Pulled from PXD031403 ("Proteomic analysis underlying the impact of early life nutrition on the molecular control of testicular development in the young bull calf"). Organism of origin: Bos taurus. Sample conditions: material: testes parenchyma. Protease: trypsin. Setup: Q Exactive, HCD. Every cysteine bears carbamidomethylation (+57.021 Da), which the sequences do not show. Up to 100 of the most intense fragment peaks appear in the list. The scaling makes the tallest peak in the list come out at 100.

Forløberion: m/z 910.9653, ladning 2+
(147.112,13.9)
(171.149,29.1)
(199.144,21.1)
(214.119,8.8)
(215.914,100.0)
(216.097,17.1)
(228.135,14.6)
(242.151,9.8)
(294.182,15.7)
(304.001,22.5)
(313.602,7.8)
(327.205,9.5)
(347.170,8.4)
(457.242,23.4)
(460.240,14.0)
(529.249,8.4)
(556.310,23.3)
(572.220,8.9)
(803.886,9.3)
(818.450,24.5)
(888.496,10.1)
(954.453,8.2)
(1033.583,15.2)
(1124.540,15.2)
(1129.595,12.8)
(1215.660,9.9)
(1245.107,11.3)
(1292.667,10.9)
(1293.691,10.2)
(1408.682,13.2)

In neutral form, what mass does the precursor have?
In daltons, 1819.916, from (m/z − 1.00728) × 2.

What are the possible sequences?
VVNTDYNQFAIVYFK - 0.99

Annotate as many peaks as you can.
147.11 = y1, 171.15 = a2, 199.14 = b2, 294.18 = y2, 347.17 = internal QFA, 457.24 = y3, 556.31 = y4, 1129.60 = y9, 1292.67 = y10